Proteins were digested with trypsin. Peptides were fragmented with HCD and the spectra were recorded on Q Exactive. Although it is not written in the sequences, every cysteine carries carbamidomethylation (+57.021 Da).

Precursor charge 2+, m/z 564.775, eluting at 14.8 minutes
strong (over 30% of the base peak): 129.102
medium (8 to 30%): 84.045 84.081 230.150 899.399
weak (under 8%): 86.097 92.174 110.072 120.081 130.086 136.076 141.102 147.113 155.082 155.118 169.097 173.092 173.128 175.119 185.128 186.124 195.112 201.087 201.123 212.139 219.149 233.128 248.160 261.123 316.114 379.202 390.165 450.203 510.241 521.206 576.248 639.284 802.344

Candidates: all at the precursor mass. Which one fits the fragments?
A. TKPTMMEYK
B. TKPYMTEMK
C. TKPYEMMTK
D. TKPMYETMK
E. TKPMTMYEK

C, TKPYEMMTK.

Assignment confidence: 99%
Fragment annotation: 147.113 y1+; 248.160 y2+; 379.202 y3+; 510.241 y4+; 639.284 y5+; 802.344 y6+; 899.399 y7+; 450.203 y7++; 230.150 b2+; 129.102 y1-H2O+; 130.086 y1-NH3+; 212.139 b2-H2O+; 390.165 int PYE; 521.206 int PYEM; 84.045 imm E-H2O; 84.081 imm K-NH3; 136.076 imm Y